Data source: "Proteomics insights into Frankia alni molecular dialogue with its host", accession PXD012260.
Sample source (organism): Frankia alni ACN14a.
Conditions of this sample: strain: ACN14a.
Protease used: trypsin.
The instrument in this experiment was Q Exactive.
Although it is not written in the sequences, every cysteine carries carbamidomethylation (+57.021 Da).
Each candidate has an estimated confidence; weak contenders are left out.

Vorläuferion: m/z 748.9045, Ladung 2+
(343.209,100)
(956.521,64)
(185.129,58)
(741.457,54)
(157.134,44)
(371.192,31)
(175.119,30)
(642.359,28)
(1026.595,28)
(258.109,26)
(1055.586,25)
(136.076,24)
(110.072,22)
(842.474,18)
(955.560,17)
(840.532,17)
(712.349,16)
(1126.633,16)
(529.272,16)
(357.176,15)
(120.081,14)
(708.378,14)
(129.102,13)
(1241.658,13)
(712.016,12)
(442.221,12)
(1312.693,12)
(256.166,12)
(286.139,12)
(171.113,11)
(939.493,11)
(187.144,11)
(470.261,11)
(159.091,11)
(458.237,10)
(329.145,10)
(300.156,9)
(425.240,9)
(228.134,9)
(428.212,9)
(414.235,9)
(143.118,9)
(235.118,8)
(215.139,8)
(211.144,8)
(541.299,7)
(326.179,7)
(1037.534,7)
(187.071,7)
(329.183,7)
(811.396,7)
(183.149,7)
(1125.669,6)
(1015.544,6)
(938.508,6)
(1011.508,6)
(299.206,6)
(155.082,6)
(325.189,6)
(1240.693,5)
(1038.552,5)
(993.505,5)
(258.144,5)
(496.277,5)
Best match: ALADAVNTVLADPAR
Probability: 99%
Other contenders: none in contention
Elemental formula: C64H109N19O22
Theoretical neutral mass: 1495.7995 Da
Precursor error: -3.3 ppm
Share of listed intensity explained: 59%
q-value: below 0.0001
From protein: Glycosyl transferase (FRAAL4552, Q0RH39)
Precursor neutral mass: 1495.794 Da
Order not fixed by the main ion series: A1-L2, T8-V9, P13-A14
Annotated peaks: 143.12 (internal AV-CO), 157.13 (a2), 171.11 (internal AV), 175.12 (y1), 185.13 (b2), 187.07 (internal AD), 256.17 (b3), 258.11 (internal ADA), 286.14 (internal DAV), 300.16 (internal LAD), 326.18 (y3-NH3), 343.21 (y3), 357.18 (internal ADAV), 371.19 (b4), 414.24 (internal VNTV), 458.24 (y4), 529.27 (y5), 541.30 (b6), 642.36 (y6), 842.47 (y8), 938.51 (y9-H2O), 939.49 (y9-NH3), 956.52 (y9), 1038.55 (y10-NH3), 1055.59 (y10), 1126.63 (y11), 1241.66 (y12), 1312.69 (y13)